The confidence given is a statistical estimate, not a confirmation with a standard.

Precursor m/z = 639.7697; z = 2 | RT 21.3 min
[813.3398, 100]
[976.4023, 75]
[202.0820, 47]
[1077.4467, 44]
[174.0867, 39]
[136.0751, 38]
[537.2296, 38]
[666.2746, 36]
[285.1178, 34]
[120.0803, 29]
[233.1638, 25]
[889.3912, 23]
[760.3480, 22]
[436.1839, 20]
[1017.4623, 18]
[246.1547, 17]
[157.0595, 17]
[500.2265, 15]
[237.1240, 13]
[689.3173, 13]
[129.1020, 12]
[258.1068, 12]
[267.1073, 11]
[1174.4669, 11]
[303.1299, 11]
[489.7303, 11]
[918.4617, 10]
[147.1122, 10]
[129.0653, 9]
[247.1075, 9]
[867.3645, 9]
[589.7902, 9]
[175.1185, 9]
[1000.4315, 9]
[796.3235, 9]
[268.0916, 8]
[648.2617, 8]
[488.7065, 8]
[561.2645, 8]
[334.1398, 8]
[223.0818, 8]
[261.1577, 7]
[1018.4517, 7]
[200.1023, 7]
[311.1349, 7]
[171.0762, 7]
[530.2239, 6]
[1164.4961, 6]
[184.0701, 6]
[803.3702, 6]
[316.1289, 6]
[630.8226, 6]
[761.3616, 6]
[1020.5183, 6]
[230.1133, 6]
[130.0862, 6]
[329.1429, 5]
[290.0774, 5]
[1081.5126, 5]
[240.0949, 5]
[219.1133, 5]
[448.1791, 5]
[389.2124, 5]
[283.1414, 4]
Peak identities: 120.0803 is imm F | 129.1020 is y1-H2O | 130.0862 is y1-NH3 | 136.0751 is imm Y | 147.1122 is y1 | 174.0867 is a2 | 184.0701 is b2-H2O | 202.0820 is b2 | 285.1178 is b3-H2O | 290.0774 is C[Carbamidomethyl]E internal | 303.1299 is b3 | 436.1839 is y3 | 448.1791 is b4-H2O | 488.7065 is y7²⁺ | 530.2239 is y8-H2O²⁺ | 537.2296 is y4 | 648.2617 is y5-H2O | 666.2746 is y5 | 796.3235 is y6-NH3 | 813.3398 is y6 | 976.4023 is y7 | 1077.4467 is y8 | 1164.4961 is y9
Potential peptides: {"NSTYFETC[Carbamidomethyl]EK": "99%"}
Formula: C54H79N13O21S; Explained intensity: 60%; Cleavages seen: 8 of 9; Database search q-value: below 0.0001; Species: Caenorhabditis elegans; Order taken from the database: C8-E9

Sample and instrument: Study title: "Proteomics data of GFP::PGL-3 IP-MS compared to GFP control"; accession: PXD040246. Source organism: Caenorhabditis elegans. Experimental condition: material: embryos; treatment: heat stress (26 °C); extract: GFP-Trap immunoprecipitation. Digestion: trypsin. Fragmentation was carried out by HCD, with Orbitrap Exploris 480 as the instrument.